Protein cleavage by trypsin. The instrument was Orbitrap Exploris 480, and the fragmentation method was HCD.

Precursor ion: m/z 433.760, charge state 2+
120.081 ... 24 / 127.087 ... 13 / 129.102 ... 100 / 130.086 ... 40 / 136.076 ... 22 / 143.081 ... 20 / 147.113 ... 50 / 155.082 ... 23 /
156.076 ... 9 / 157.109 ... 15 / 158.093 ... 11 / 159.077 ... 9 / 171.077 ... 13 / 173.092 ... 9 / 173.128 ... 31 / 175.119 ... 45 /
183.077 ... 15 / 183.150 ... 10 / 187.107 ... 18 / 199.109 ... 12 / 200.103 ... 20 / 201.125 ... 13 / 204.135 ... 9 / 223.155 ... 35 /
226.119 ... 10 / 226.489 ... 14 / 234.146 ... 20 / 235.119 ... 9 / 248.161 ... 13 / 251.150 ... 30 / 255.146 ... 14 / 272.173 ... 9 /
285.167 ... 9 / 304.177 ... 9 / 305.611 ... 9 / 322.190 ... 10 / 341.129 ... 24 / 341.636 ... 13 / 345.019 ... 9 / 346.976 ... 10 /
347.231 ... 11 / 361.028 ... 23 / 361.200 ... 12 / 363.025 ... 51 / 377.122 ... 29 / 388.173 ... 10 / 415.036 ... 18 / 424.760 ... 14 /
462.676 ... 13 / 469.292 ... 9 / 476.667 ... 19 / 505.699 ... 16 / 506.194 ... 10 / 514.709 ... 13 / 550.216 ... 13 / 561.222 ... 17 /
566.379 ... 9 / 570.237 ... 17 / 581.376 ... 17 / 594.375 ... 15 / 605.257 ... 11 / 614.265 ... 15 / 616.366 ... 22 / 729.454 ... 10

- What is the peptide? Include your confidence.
  1) HIAPSLTK: probable

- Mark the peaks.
  147.11: y1
248.16: y2
616.37: y6
729.45: y7
251.15: b2
322.19: b3
129.10: y1-H2O
130.09: y1-NH3
304.18: b3-H2O
223.16: a2

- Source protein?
  Nucleolar GTP-binding protein 1 (NOG1, A0ABP0D289, Sporothrix eucalyptigena), residues 612 to 619.

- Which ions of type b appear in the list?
  b2 and b3.

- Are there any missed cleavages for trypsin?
  None were missed.